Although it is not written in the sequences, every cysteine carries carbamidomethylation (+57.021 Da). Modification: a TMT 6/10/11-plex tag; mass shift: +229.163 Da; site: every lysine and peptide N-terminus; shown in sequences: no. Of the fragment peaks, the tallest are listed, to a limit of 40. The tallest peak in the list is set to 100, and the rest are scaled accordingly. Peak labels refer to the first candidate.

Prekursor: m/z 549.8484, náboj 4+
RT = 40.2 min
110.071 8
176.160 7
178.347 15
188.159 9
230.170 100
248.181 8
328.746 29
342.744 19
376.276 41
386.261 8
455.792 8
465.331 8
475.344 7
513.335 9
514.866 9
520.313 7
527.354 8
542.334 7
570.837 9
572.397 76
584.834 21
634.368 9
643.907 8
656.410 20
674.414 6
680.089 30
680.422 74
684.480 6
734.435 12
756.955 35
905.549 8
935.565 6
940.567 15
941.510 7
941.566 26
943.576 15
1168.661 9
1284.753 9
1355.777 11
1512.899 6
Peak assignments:
376.28 y1 +K
475.34 y2 +V
572.40 y3 +P
465.33 y4 2+ +K
514.87 y5 2+ +V
643.91 y7 2+ +EE
1512.90 y9 +PE
756.96 y9 2+
684.48 b2 +PK
342.74 b2 2+
455.79 b4 2+ +PE
520.31 b5 2+ +E
1168.66 b6 +E
584.83 b6 2+
634.37 b7 2+ +V
542.33 b8 3+ +K
941.51 internal PEEEVK
230.17 cleaved tag
Best match: PKPEEEVKPVK - very strong, 99%
Modified residues: only the fixed ones
Molecular formula: C90[13C]16H178N18[15N]4O26
Precursor error: -2.5 ppm
Intensity explained: 53%
Bonds covered: 8 of 10
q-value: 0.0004
Source protein: BRO1 domain-containing protein BROX (BROX, Q5VW32)
Location: 386-396
Order not shown by the fragments: P1-K2, P3-E4

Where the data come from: The study covers Homo sapiens and Mus musculus. The sample: material: patient-derived xenograft tumor; clinical group: ER-positive breast cancer; fraction: 05. Peptides were generated by digestion with trypsin. Fragmentation by HCD; spectra measured on LTQ Orbitrap.